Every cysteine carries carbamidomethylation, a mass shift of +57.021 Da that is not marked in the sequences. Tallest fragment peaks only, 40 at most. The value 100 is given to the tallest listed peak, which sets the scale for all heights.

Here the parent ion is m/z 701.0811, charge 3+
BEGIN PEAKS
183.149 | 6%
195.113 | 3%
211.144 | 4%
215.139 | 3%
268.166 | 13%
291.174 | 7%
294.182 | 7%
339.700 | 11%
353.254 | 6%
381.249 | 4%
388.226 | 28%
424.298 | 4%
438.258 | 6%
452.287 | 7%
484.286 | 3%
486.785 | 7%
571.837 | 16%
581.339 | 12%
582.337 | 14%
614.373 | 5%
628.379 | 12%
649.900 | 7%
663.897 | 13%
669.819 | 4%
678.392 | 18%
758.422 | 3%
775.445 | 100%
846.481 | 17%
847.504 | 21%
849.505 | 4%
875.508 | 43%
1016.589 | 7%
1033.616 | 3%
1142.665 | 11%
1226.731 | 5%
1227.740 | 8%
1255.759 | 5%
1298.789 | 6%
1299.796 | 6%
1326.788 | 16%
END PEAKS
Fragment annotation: y7 at 775.445, b9 at 875.508, y7 2+ at 388.226, y6 at 678.392, y8 at 846.481, b14 at 1326.788, b12 2+ at 571.837, b6 at 582.337, b14 2+ at 663.897, int GPL at 268.166, b13 2+ at 628.379, y5 at 581.339, b12 at 1142.665, y6 2+ at 339.700, int PLGIA at 452.287, int PPV at 294.182, y5 2+ at 291.174, y10 at 1016.589, b10 2+ at 486.785, a14 isotope at 1299.796, a14 at 1298.789, int PL-CO at 183.149, b9 2+ at 438.258, y12 at 1226.731, b13 at 1255.759, int PL at 211.144, int PLGI at 381.249, y4 at 484.286, int PP at 195.113, b8-H2O at 758.422
Rank 1: GR[Methyl]SGPLPPVPLGIAPPPPTPR[Methyl], fair

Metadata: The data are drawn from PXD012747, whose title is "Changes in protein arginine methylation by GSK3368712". The sample is from Homo sapiens. The protein sample was treated with trypsin for digestion. Spectra were acquired by HCD fragmentation.